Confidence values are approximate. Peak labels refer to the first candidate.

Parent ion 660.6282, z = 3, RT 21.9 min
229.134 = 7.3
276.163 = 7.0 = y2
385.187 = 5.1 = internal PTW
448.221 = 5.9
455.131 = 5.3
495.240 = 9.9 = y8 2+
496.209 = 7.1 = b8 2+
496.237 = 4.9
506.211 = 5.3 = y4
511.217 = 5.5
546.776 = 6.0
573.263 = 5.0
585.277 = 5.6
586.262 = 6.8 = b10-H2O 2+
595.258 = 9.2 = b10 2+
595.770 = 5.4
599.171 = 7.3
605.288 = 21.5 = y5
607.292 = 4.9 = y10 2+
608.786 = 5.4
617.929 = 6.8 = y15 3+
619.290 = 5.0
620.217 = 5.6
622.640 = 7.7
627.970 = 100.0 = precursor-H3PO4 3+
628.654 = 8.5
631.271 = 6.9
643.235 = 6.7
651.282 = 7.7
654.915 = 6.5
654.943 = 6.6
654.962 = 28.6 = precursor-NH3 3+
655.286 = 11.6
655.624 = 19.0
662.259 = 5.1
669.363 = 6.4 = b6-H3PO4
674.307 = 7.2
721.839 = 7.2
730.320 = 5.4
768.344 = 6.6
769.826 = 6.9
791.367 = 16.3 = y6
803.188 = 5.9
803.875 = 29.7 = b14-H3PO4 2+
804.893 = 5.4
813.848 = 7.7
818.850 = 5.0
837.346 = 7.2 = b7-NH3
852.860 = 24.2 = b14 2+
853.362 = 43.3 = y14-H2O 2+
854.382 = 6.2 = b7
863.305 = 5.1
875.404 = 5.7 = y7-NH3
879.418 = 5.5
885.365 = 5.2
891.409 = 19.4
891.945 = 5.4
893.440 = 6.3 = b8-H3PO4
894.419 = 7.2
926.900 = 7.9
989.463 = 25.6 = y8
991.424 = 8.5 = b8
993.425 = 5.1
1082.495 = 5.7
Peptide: KKDS[Phospho]VESHPTWVDDTR, probability 0.70; else KKDSVES[Phospho]HPTWVDDTR, probability 0.20
Localization is not certain.
Protein's organism: Homo sapiens

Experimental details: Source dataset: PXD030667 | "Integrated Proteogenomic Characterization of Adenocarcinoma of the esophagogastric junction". Biological source: Homo sapiens. The digesting enzyme was trypsin. Mass spectrometer: autoflex.